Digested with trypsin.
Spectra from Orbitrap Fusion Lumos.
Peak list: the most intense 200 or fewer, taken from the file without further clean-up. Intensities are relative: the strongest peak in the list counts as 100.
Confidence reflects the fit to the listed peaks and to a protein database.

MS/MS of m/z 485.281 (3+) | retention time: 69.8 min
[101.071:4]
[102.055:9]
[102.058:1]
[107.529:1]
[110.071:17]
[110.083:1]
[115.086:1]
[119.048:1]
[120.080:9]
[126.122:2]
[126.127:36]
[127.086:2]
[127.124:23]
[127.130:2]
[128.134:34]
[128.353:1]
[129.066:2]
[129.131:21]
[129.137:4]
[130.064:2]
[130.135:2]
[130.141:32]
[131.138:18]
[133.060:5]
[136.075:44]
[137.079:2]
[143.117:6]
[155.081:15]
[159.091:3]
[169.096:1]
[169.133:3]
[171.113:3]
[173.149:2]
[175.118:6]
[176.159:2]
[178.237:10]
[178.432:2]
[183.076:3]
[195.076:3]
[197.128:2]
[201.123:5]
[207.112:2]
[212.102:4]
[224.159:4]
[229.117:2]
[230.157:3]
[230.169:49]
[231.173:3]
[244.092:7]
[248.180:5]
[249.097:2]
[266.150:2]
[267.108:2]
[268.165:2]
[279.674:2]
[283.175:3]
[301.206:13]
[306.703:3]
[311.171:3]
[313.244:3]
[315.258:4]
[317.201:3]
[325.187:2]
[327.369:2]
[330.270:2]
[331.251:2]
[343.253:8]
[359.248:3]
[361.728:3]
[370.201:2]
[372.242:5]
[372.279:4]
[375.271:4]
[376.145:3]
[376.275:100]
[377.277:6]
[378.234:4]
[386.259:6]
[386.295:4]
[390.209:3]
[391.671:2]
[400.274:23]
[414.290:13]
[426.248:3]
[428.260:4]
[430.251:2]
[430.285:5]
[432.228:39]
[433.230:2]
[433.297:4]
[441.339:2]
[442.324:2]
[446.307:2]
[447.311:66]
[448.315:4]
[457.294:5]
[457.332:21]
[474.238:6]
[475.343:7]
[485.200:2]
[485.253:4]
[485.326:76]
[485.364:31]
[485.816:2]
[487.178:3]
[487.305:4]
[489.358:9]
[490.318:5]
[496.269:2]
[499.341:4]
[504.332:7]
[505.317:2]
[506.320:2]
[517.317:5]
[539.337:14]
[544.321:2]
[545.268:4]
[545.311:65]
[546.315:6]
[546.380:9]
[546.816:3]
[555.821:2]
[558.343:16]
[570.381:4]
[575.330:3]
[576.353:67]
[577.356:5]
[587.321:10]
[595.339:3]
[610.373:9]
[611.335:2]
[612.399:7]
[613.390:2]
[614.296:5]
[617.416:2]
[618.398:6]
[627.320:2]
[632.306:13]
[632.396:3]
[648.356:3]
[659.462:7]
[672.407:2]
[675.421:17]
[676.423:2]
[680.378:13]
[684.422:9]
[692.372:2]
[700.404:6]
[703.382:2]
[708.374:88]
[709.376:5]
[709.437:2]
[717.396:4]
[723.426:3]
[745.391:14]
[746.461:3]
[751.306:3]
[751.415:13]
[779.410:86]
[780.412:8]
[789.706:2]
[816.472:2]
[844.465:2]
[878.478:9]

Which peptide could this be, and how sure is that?
(tmt)-SDLYAVEAK(tmt)
Posterior probability: 99%

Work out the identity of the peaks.
102.055 immonium E, 126.122 tag reporter, 126.127 tag reporter, 127.124 tag reporter, 127.130 tag reporter, 128.134 tag reporter, 129.131 tag reporter, 129.137 tag reporter, 130.135 tag reporter, 130.141 tag reporter, 131.138 tag reporter, 136.075 immonium Y, 137.079 immonium Y iso1, 143.117 int(AV-CO), 171.113 int(AV), 201.123 int(DL-CO), 224.159 y2++, 229.117 int(DL), 230.169 whole tag, 231.173 whole tag iso1, 279.674 y3-H2O++, 317.201 b1+, 359.248 y1-NH3+, 376.275 y1+, 377.277 y1+ iso1, 430.285 y2-NH3+, 432.228 b2+, 433.230 b2+ iso1, 447.311 y2+, 448.315 y2+ iso1, 517.317 a3+, 545.311 b3+, 546.315 b3+ iso1, 558.343 y3-H2O+, 576.353 y3+, 577.356 y3+ iso1, 675.421 y4+, 676.423 y4+ iso1, 680.378 a4+, 708.374 b4+, 709.376 b4+ iso1, 746.461 y5+, 751.415 a5+, 779.410 b5+, 780.412 b5+ iso1, 878.478 b6+